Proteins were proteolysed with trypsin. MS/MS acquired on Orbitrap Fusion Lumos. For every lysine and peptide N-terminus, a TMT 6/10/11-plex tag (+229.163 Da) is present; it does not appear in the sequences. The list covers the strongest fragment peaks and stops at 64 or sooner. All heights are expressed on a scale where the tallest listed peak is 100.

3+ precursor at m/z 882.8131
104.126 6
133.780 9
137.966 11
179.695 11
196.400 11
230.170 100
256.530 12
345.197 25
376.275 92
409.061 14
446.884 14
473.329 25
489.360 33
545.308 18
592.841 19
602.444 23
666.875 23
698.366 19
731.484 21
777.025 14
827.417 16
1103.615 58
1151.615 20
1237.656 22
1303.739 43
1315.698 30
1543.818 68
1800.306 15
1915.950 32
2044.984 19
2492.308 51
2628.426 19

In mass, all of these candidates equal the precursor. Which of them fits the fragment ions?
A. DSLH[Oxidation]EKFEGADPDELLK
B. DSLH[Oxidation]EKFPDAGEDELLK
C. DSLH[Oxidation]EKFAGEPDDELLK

B fits best. Matched b and y fragment ions: 13 for A, 15 for B and 13 for C.

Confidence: very likely
Labelled peaks: 230.170 [intact tag], 376.275 [y1], 1543.818 [b9], 1103.615 [y8], 489.360 [y2], 1915.950 [b13], 1315.698 [y10], 345.197 [b1], 602.444 [y3], 731.484 [y4], 1151.615 [y16++], 592.841 [b6++], 698.366 [b4], 2044.984 [b14], 545.308 [b3], 827.417 [b5]